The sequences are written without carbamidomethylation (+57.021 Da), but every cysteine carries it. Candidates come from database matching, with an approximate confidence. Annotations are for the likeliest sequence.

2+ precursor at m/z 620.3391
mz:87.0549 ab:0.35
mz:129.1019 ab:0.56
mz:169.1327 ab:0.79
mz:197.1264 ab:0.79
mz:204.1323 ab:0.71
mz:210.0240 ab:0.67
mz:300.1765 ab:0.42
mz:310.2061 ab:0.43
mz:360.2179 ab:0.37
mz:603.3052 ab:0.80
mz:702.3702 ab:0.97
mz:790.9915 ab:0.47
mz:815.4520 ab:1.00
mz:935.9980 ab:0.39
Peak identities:
  204.1323 y2 +GK
  360.2179 y4 +GV
  603.3052 y7 +GDA
  702.3702 y8 +V
  815.4520 y9 +L
  129.1019 y1-18
  87.0549 a1
  169.1327 int(PV-28)
  197.1264 int(PV)
Assignment: NNPVLVGDAGVGK
P(correct): 90%
Modifications: none
Elemental formula: C53H90N16O18
Monoisotopic mass: 1238.6619 Da
Error: +1.4 ppm
Explained intensity: 73%
Bond coverage: 5 of 12
Measured neutral mass: 1238.664 Da
Order not fixed by the main ion series: N1-V4, G7-A9, G10-V11, G12-K13

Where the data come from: The sample comes from Streptococcus pneumoniae TIGR4. Sample conditions: strain: TIGR4; material: purified 70S ribosome; genotype: wild type; extract: in-gel trypsin digest, three gel slices. Protease used: trypsin. MS used: Q Exactive HF.